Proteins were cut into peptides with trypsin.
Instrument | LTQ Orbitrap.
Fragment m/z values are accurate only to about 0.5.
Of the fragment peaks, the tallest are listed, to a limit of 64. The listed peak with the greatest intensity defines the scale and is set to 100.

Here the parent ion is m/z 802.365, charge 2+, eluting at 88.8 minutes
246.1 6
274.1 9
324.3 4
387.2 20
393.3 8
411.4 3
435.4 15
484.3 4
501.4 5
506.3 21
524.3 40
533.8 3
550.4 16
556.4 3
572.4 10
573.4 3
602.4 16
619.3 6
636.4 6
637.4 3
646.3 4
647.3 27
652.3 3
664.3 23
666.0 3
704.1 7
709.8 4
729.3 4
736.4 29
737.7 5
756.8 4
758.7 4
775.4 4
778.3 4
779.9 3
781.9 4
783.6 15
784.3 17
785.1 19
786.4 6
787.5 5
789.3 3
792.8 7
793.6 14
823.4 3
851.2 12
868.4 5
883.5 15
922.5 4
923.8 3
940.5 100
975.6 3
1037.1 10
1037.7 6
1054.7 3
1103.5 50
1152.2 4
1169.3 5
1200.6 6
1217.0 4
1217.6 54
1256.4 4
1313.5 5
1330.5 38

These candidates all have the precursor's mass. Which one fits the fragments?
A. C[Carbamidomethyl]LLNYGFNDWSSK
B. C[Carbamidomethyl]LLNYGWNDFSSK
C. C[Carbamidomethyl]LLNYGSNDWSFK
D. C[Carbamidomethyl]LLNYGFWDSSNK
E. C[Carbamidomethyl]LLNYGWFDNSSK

D
Matched b and y ions by option: 12 for A, 10 for B, 12 for C, 17 for D and 14 for E.

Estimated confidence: 0.99
Assignments: 940.5 (y8), 1217.6 (y10), 1103.5 (y9), 1330.5 (y11), 736.4 (y6), 647.3 (b5-NH3), 664.3 (b5), 387.2 (b3), 550.4 (y5), 883.5 (y7), 435.4 (y4), 793.6 (prec-H2O 2+), 274.1 (b2), 636.4 (a5), 1200.6 (y10-NH3), 246.1 (a2), 868.4 (b7), 501.4 (b4), 922.5 (y8-H2O), 484.3 (b4-NH3), 1256.4 (b10), 646.3 (b5-H2O), 666.0 (y11 2+), 1054.7 (b8)